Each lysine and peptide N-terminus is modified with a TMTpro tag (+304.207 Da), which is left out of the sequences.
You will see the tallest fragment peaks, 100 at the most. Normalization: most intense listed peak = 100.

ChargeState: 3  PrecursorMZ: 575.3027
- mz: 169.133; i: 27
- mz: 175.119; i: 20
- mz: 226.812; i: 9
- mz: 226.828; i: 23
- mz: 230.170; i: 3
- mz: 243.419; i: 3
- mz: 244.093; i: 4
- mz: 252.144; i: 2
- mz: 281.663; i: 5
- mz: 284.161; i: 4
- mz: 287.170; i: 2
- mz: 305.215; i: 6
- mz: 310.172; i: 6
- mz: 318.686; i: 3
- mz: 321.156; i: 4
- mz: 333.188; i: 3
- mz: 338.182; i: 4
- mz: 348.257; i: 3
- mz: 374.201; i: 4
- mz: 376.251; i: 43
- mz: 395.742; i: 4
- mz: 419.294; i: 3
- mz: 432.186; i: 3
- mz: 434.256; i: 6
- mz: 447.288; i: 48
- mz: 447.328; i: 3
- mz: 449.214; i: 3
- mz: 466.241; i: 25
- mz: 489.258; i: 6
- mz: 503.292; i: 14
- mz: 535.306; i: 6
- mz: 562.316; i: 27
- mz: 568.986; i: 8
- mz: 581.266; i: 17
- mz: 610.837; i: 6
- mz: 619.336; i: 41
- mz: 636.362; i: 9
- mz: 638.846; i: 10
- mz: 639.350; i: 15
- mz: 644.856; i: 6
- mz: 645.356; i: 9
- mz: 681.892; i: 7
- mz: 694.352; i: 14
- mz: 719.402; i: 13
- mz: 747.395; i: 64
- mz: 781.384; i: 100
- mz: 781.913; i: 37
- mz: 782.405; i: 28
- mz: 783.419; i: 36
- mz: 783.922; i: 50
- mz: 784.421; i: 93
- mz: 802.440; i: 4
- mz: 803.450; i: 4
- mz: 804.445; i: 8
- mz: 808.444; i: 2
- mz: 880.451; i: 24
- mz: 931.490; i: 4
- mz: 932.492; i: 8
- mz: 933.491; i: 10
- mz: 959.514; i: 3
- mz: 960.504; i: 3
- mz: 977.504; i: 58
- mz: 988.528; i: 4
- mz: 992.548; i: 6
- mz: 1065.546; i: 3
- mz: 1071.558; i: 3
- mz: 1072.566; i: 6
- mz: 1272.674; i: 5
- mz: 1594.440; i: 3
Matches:
#1 AAN[Deamidated]GQPVSLDQYR - 0.99
PTMs: deamidation on N3 | Mass error: +0.1 ppm | Matched intensity: 51% | Cleavages seen: 12 of 12 | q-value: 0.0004 | Organism: Bdellovibrio bacteriovorus
Matched peaks: 175.119 y1+ | 338.182 y2+ | 466.241 y3+ | 581.266 y4+ | 694.352 y5+ | 781.384 y6+ | 880.451 y7+ | 977.504 y8+ | 489.258 y8++ | 376.251 b1+ | 447.288 b2+ | 562.316 b3+ | 619.336 b4+ | 747.395 b5+ | 321.156 y2-NH3+ | 449.214 y3-NH3+ | 348.257 a1+ | 419.294 a2+ | 719.402 a5+ | 244.093 internal DQ | 284.161 internal PVS | 305.215 tag ion

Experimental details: The protease here was trypsin. Instrument: Orbitrap Fusion Lumos.